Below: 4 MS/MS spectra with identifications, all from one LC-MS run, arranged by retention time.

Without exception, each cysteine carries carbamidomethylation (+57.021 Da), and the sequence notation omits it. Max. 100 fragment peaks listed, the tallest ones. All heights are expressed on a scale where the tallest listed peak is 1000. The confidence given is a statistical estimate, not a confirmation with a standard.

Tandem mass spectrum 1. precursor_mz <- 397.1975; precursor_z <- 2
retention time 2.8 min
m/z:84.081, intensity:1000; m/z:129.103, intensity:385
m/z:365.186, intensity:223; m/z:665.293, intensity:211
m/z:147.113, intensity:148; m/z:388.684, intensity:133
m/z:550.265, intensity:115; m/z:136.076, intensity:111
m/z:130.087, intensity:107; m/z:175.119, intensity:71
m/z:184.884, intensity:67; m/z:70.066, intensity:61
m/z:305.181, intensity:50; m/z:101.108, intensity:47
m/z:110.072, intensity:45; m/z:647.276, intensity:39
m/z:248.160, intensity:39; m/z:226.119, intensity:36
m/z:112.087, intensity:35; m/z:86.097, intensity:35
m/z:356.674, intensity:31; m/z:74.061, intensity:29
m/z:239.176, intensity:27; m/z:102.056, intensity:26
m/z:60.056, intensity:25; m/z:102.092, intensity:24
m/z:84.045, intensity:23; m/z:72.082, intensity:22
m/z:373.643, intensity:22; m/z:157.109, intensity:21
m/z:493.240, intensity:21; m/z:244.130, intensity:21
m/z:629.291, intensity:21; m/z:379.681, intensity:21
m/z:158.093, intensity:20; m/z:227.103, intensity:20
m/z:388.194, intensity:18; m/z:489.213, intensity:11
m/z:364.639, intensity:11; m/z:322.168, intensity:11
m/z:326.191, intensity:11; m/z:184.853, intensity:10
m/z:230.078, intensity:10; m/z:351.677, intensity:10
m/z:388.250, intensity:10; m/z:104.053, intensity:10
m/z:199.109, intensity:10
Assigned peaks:
mz,ion
74.061,imm. T
84.081,imm. K-NH3
101.108,a1
104.053,imm. M
129.103,y1-H2O
130.087,y1-NH3
147.113,y1
226.119,b2-H2O
227.103,b2-NH3
230.078,int N[Deamidated]GG
244.130,b2
248.160,y2
305.181,y3
388.194,prec-H2O²⁺
388.684,prec-NH3²⁺
489.213,b5
493.240,y5
550.265,y6
647.276,b7
665.293,y7
First choice: KN[Deamidated]GGMGTK - very strong, 99%
From protein: Dr1-associated corepressor (DRAP1, Q14919)

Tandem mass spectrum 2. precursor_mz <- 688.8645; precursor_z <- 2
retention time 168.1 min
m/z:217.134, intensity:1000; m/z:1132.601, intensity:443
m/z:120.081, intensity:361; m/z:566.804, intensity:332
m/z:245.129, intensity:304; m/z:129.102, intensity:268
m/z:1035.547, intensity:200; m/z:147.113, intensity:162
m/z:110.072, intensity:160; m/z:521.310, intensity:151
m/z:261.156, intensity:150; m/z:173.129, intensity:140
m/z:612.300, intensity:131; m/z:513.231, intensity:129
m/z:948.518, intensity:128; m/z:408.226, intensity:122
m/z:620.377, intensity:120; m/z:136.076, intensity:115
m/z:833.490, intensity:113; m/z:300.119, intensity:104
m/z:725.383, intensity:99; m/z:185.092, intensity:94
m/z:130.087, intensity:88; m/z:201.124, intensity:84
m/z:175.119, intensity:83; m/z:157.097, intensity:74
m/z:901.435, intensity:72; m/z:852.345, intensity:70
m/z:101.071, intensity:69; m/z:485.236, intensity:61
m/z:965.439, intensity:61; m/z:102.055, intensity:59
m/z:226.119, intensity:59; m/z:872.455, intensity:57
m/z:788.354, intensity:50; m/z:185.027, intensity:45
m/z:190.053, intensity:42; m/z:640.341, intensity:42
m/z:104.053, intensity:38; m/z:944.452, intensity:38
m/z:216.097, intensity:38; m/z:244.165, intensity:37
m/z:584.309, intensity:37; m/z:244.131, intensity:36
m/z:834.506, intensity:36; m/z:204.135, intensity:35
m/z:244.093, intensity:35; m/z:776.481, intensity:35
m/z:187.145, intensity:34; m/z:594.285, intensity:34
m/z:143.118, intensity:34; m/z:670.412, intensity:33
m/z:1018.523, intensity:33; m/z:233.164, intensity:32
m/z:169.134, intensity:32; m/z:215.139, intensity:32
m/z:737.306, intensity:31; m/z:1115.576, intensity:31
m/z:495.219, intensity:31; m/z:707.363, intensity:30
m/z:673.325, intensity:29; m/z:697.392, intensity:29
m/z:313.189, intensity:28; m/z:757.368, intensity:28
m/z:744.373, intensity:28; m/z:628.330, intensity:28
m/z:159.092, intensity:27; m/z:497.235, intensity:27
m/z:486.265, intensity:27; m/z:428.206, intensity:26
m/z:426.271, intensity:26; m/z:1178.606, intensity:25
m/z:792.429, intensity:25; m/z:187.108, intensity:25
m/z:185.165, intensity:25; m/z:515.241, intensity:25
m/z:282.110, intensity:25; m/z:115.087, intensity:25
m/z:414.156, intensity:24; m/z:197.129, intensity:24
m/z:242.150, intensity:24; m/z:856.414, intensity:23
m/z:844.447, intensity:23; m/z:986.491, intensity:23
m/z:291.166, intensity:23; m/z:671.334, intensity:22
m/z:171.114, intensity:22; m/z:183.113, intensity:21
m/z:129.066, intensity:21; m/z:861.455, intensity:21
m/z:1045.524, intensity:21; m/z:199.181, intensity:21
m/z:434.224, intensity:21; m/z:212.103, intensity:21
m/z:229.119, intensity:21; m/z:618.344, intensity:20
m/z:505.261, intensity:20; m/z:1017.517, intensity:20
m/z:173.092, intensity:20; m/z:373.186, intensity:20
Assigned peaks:
mz,ion
120.081,imm. F
129.102,y1-H2O
130.087,y1-NH3
147.113,y1
157.097,int GV
185.092,int PS
217.134,a2
244.131,y2-NH3
245.129,b2
261.156,y2
282.110,int PSD-H2O
300.119,int PSD
313.189,int GGVV
408.226,y3
513.231,int PSDGGV
521.310,y4
566.804,y11²⁺
620.377,y5
640.341,y12²⁺
833.490,y8
856.414,b9
948.518,y9
1018.523,y10-NH3
1035.547,y10
1115.576,y11-NH3
1132.601,y11
First choice: PFPSDGGVVLFNK - very strong, 99%
From protein: EMILIN-2 (EMILIN2, Q9BXX0)

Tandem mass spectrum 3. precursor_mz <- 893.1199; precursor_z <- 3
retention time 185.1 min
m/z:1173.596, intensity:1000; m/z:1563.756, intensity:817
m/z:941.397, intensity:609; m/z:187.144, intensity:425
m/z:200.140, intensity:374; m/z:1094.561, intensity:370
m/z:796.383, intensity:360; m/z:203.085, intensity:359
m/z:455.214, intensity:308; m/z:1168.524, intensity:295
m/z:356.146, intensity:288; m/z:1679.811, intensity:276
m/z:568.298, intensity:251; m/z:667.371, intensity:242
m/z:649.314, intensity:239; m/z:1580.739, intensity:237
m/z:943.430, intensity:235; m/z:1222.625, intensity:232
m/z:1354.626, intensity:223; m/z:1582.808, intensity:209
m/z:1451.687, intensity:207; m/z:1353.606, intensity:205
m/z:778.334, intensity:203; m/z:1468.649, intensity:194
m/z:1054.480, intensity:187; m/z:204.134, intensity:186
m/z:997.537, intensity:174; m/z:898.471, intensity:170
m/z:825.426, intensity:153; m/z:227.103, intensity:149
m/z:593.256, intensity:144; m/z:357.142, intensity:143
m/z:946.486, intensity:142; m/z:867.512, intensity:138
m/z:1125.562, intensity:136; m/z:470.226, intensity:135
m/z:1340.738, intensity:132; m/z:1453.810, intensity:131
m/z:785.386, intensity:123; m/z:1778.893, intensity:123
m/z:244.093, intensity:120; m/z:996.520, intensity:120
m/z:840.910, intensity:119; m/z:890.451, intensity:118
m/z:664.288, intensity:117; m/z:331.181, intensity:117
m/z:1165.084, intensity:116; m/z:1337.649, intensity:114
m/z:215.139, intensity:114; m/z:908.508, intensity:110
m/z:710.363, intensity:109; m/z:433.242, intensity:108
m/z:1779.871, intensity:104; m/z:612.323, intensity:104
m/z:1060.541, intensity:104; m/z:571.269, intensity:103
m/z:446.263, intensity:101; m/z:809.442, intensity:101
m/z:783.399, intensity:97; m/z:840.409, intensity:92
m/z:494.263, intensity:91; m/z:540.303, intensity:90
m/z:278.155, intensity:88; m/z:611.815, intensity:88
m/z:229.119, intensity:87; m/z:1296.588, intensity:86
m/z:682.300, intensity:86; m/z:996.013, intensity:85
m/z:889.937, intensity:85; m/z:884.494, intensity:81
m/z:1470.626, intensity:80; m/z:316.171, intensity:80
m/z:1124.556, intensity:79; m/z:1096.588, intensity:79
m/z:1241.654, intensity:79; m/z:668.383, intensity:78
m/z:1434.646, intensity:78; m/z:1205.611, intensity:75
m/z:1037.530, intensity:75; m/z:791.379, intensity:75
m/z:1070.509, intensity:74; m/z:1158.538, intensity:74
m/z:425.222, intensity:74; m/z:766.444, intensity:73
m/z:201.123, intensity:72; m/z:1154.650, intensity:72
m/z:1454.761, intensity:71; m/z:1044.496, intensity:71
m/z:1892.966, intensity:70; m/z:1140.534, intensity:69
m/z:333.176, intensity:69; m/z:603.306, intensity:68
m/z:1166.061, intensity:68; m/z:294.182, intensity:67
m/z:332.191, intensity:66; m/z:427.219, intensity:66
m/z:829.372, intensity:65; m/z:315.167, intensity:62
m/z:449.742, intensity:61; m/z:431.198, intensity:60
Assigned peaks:
mz,ion
203.085,b2
278.155,y2
331.181,b3
356.146,int PEE
425.222,y3
449.742,b8²⁺
455.214,int PEEV
540.303,b10-NH3²⁺
568.298,int PEEVL
603.306,y10-NH3²⁺
611.815,y10²⁺
612.323,y10²⁺ iso1
667.371,int PEEVLV
710.363,y5
785.386,b7
809.442,y6
825.426,y21³⁺
840.409,y14²⁺
840.910,y14²⁺ iso1
889.937,y15²⁺
898.471,b8
908.508,y7
946.486,y16²⁺
996.013,y17²⁺
996.520,y17²⁺ iso1
997.537,b9
1037.530,y8
1060.541,y18²⁺
1094.561,y9
1096.588,b10
1165.084,y20-NH3²⁺
1173.596,y20²⁺
1205.611,y10-NH3
1222.625,y10
1337.649,y11
1434.646,y12-NH3
1451.687,y12
1580.739,y13
1582.808,b14
1679.811,y14
1778.893,y15
First choice: MAKPEEVLVVENDQGEVVREFMK as its M+1 isotope - strong, 90%
From protein: Exportin-1 (XPO1, O14980)

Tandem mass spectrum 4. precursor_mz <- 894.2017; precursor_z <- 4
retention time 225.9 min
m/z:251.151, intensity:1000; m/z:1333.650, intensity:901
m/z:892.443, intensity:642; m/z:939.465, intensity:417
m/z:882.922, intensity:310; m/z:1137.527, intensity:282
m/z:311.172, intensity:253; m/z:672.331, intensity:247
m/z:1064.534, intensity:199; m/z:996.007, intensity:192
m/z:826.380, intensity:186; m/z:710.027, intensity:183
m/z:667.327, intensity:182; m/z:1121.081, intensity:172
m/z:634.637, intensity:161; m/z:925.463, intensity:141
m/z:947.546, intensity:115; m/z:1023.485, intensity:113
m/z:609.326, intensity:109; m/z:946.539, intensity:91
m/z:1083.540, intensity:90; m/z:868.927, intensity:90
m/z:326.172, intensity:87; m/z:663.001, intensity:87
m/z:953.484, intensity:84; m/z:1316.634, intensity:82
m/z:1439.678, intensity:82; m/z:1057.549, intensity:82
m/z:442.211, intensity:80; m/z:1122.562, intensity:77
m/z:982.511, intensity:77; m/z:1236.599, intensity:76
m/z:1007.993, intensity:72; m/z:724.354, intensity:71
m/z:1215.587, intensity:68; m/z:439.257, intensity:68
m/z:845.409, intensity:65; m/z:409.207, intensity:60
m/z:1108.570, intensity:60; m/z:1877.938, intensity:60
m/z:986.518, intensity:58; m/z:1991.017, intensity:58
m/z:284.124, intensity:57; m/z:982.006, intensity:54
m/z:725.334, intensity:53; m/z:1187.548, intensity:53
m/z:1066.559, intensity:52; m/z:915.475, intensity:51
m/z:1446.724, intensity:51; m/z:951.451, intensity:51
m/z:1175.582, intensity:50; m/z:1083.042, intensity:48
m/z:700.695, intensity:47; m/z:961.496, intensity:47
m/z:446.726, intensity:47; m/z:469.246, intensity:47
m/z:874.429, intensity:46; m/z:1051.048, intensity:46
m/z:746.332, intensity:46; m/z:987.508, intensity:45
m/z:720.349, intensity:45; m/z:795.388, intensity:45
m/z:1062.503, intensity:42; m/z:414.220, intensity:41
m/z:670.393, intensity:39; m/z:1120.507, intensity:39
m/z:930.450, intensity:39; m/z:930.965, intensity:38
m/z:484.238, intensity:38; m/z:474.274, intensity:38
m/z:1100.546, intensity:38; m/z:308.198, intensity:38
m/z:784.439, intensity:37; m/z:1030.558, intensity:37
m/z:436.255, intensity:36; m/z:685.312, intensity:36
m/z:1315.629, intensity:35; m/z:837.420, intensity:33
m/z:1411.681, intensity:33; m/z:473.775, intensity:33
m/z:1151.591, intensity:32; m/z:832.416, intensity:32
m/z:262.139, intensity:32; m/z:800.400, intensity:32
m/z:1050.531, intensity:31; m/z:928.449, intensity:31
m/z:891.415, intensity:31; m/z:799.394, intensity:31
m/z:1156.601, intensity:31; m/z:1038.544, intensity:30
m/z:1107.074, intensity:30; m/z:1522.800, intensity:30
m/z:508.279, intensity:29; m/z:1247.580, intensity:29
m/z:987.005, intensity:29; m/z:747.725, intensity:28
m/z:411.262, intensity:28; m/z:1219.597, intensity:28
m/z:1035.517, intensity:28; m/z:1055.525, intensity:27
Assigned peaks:
mz,ion
251.151,b2
262.139,y2
284.124,int PAD
311.172,int PVN
326.172,int PDL
409.207,y3
439.257,int PDLL
442.211,int PVNM
446.726,y8²⁺
484.238,int PADTV
508.279,y4
609.326,y5
634.637,b17³⁺
667.327,y12²⁺
672.331,b18³⁺
710.027,b19³⁺
724.354,y6
747.725,b20³⁺
795.388,y7
845.409,b15²⁺
892.443,y8
951.451,b17²⁺
953.484,b9
1007.993,b18²⁺
1023.485,y9
1055.525,b19-H2O²⁺
1064.534,b19²⁺
1066.559,b10
1120.507,y10-NH3
1121.081,b20²⁺
1137.527,y10
1236.599,y11
1315.629,y12-H2O
1316.634,y12-NH3
1333.650,y12
1446.724,y13
First choice: HLPASNVSFLHFDSHPDLLIPVNMPADTVFDK - very strong, 99%
From protein: UPF0489 protein C5orf22 (C5orf22, Q49AR2)

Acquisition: Sampled organism(s): Homo sapiens. Conditions of this sample: material: high-grade serous ovarian tumour tissue; clinical group: high-grade serous ovarian cancer. The proteins had been digested by trypsin. Fragmentation by HCD.